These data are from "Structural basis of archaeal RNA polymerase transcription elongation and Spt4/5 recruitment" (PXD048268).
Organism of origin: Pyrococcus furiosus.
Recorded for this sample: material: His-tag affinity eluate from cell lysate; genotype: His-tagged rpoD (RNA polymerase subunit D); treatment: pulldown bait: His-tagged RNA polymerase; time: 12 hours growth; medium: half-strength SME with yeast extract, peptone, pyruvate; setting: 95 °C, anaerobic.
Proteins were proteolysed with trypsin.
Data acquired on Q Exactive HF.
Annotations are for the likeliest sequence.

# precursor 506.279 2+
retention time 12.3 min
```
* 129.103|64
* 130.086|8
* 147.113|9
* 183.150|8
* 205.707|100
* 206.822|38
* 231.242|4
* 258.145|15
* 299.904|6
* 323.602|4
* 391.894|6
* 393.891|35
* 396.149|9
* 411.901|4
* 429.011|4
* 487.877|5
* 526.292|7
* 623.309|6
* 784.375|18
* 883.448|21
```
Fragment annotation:
147.113 y1 +K
526.292 y4 +HLE
784.375 y6 +EE
883.448 y7 +V
623.309 b5
129.103 y1-H2O
130.086 y1-NH3
258.145 y2-H2O
396.149 EEH internal
Candidate sequences:
- KVEEHLEK, 0.99
Modifications: none
Molecular formula: C44H74N12O15
Monoisotopic mass: 1010.5397 Da
Matched intensity: 42%
Cleavages seen: 5 of 7
Measured neutral mass: 1010.543 Da
Residues whose order the peaks leave open: L6-E7